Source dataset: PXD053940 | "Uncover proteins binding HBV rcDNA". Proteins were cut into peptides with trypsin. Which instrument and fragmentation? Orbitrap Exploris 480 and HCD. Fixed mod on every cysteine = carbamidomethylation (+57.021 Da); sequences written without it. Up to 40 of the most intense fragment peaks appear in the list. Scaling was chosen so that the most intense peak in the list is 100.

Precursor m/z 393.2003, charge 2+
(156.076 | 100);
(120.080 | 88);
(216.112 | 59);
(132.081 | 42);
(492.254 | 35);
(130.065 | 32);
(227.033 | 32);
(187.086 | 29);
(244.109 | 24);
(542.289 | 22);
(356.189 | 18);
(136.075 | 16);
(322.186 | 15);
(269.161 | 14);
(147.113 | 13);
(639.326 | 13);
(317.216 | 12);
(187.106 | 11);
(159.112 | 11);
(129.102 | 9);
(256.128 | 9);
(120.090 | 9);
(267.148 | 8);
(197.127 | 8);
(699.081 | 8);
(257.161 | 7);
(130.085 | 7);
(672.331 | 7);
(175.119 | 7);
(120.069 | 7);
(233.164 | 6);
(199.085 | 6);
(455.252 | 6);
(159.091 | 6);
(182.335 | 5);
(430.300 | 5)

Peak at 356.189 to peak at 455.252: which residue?
The observed gap, 99.063, agrees with the residue mass of valine (V), 99.068.

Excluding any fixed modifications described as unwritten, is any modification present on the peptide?
No, there is none to report.

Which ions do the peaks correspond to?
156.076 y1 | 269.161 y2 | 356.189 y3 | 455.252 y4 | 542.289 y5 | 244.109 b2 | 216.112 a2 | 159.091 immonium W

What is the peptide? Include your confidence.
GWSVSLH (98%)

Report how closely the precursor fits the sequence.
The mass error is -0.9 ppm, as the calculated m/z is 393.2007.

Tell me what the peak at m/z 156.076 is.
Peak m/z 156.076 -> y1: the last residue (H), charge 1+.

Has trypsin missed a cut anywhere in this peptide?
None.